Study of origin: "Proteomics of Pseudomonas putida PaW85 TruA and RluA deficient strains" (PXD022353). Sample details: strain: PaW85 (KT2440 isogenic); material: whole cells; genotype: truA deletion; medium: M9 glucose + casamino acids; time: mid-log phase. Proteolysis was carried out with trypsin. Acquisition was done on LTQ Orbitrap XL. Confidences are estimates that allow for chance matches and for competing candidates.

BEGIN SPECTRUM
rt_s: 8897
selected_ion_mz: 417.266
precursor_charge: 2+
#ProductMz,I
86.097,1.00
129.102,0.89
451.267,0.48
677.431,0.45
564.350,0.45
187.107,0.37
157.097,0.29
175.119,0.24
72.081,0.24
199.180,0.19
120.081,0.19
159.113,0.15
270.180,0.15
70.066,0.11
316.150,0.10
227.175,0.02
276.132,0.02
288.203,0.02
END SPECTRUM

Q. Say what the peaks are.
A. 72.081 (immonium V) | 86.097 (immonium L/I) | 129.102 (a2) | 157.097 (b2) | 175.119 (y1) | 199.180 (internal-LL-CO) | 227.175 (internal-LL) | 270.180 (b3) | 288.203 (y2) | 451.267 (y3) | 564.350 (y4) | 677.431 (y5)

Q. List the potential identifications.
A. GVLLYLR (almost certain)

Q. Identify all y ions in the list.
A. y1, y2, y3, y4 and y5.

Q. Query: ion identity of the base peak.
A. The peak at m/z 86.097 is immonium L/I: the immonium ion of leucine or isoleucine.

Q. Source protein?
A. GTP cyclohydrolase-2 (ribA, Q88QH1), residues 84 to 90.

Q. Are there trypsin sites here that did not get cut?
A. None present.